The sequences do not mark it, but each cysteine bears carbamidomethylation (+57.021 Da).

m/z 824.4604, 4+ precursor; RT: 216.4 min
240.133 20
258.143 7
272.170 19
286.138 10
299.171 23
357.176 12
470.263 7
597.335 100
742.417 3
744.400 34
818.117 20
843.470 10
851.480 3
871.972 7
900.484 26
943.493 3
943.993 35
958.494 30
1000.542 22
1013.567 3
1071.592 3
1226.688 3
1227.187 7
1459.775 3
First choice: GTVVELDHLAAAIKDKHLIGAAIDVFPVEPR
Match confidence: 60%
Peak annotations:
y5: 597.335
y6: 744.400
y8: 958.494
y5^2: 299.171
b24^3: 818.117
b3-H2O: 240.133
y2: 272.170
y7: 843.470
b3: 258.143
b24^2+i: 1227.187
b24^2: 1226.688
y9: 1071.592

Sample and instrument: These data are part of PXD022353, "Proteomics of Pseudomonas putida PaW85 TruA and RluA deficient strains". Derived from Pseudomonas putida KT2440. The sample: strain: PaW85 (KT2440 isogenic); material: whole cells; genotype: rluA deletion; medium: M9 glucose + casamino acids; time: mid-log phase. Enzyme used for proteolysis: trypsin. Instrument | LTQ Orbitrap XL.